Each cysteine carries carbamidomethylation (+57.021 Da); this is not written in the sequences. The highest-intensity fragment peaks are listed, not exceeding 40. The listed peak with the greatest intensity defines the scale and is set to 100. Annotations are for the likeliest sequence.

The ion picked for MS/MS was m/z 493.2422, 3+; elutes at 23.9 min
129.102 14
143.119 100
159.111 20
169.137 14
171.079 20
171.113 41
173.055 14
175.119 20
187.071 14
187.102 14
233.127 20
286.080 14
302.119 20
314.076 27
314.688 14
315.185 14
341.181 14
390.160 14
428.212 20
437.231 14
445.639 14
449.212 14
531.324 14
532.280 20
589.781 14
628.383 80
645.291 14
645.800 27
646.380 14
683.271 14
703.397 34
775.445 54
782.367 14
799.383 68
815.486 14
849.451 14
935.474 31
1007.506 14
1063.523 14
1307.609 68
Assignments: 175.119 y1, 531.324 y4, 628.383 y5, 314.688 y5++, 775.445 y6, 935.474 y7, 1063.523 y9, 532.280 y9++, 589.781 y10++, 1307.609 y11, 171.113 b2, 645.291 y11-H2O++, 645.800 y11-NH3++, 143.119 a2, 173.055 DG internal
Assignment: AVEDGACFPDLKR - 0.99
Modified residues: only the fixed ones | Formula: C63H100N18O21S | Bond coverage: 8 of 12 | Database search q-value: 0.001 | Precursor neutral mass: 1476.705 Da | Order not shown by the fragments: A1-V2, G5-A6, D10-K12

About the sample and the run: The material is from Cicer arietinum. The digestion used trypsin. The peptides were measured on TripleTOF 6600.